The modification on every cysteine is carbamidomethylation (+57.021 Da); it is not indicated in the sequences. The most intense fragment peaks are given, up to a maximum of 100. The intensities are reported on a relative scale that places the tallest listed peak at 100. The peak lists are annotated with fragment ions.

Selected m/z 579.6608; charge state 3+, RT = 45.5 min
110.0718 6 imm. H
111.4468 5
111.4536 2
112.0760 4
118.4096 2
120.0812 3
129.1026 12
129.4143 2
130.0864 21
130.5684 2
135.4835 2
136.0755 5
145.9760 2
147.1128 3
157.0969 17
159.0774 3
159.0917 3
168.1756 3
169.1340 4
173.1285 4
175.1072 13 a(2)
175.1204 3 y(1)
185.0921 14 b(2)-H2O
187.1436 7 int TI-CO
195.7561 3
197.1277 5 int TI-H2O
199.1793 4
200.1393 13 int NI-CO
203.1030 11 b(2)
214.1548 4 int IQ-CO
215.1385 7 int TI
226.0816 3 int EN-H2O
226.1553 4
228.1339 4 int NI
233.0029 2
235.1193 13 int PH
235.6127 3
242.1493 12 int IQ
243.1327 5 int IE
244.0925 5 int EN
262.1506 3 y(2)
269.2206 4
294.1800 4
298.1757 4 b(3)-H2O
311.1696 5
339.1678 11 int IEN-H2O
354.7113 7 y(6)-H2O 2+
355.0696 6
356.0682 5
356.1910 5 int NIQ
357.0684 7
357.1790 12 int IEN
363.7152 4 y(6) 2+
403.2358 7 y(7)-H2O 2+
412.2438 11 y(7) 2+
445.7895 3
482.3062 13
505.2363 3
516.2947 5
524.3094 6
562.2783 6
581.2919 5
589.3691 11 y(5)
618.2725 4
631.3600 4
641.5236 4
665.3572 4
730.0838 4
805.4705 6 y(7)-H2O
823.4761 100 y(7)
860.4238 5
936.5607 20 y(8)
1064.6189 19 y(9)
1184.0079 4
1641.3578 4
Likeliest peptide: TTIENIQLPHTLLSR selected as M+1
Match confidence: probable, 85%
Close rivals: anything else - unlikely, 15%
Modifications: none
Calculated mass: 1734.9628 Da
Source protein: DNA replication licensing factor MCM4 (MCM4, P33991)
Residues: 629-643
Protein's organism: Homo sapiens

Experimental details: The biological source of the sample is Homo sapiens. Digestion was done with trypsin. Method used for fragmentation: HCD.